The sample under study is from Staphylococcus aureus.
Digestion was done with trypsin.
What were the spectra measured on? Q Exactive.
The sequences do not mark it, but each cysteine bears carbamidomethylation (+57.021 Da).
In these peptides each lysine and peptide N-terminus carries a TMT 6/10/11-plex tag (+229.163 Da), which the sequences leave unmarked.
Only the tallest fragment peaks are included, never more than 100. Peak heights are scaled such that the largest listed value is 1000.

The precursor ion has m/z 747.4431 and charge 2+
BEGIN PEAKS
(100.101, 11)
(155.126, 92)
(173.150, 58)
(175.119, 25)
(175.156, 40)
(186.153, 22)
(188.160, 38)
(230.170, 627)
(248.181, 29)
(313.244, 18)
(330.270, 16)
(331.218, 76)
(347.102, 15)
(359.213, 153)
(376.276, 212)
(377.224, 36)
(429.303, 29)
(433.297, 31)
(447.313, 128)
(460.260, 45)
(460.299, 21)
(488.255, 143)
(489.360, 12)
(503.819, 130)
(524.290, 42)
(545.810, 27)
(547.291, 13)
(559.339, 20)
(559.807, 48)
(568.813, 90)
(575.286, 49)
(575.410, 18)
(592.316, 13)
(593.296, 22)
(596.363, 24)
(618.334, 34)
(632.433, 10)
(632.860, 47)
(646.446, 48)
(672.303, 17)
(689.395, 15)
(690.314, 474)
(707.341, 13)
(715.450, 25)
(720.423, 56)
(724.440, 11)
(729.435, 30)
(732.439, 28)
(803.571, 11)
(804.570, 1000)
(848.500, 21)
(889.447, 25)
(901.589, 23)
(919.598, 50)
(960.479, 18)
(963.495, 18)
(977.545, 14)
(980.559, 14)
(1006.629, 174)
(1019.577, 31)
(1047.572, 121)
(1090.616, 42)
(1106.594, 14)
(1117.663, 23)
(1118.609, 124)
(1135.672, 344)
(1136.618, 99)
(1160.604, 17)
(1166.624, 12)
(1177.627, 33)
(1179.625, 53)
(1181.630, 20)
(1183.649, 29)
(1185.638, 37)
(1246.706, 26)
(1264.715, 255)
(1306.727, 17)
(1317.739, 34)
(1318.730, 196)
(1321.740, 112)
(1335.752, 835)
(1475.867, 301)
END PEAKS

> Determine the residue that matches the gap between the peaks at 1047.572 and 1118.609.
Here the gap is 71.037, a match for alanine (A) with its residue mass of 71.037.

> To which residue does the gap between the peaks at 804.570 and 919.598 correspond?
The two peaks differ by 115.028; this matches aspartate (D), residue mass 115.027.

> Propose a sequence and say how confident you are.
{"EESDKAK": "firm, 99%"}

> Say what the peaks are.
y1 (376.276), y2 (447.313), y3 (804.570), y4 (919.598), y4 2+ (460.299), y5 (1006.629), y5 2+ (503.819), y6 (1135.672), b1 (359.213), b2 (488.255), b3 (575.286), b4 (690.314), b5 (1047.572), b5 2+ (524.290), b6 (1118.609), b6 2+ (559.807), y2-H2O (429.303), y4-H2O (901.589), y6-H2O (1117.663), y6-H2O 2+ (559.339), b4-H2O (672.303), a1 (331.218), a2 (460.260), a3 (547.291), a5 (1019.577), a6 (1090.616), intact tag (230.170)

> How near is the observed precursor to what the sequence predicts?
The expected m/z is 747.4426, making the error +0.7 ppm.